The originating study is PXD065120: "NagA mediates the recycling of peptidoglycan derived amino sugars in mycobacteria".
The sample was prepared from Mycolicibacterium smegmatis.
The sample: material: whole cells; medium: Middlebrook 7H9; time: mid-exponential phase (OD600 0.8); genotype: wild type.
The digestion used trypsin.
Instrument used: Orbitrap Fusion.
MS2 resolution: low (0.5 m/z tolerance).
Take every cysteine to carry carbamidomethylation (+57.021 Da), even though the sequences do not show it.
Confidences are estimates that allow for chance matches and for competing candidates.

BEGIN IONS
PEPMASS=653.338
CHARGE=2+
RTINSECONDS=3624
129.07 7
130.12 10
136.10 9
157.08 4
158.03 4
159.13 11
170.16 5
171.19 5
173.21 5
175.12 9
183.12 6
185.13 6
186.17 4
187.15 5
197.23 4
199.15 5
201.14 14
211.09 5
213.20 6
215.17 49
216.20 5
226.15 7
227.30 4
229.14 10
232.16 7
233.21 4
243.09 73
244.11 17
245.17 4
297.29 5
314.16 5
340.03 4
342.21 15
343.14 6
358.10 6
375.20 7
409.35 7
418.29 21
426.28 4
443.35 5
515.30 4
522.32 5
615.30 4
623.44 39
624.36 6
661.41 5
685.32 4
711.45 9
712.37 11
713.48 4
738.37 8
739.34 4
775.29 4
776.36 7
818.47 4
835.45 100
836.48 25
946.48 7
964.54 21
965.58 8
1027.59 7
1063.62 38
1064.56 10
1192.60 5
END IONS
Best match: IEVEPDTFTVR, 99%
Modifications: none
Formula: C58H92N14O20
Theoretical neutral mass: 1304.6612 Da
Explained intensity: 65%
Backbone bonds with an ion: 9 of 10
Taxon: Mycolicibacterium smegmatis
Precursor neutral mass: 1304.661 Da
Order not fixed by the main ion series: T9-V10
Matched peaks: y1 +R at 175.12, y3 +TV at 375.20, y4 +F at 522.32, y5 +T at 623.44, y6 +D at 738.37, y7 +P at 835.45, y7^2 at 418.29, y8 +E at 964.54, y9 +V at 1063.62, y10 +E at 1192.60, b2 +IE at 243.09, b3 +V at 342.21, y1-H2O at 157.08, y7-NH3 at 818.47, y8-H2O at 946.48, b2-NH3 at 226.15, a2 at 215.17, a3 at 314.16, a4 at 443.35, y5 13C at 624.36, y6 13C at 739.34, y7 13C at 836.48, y8 13C at 965.58, y9 13C at 1064.56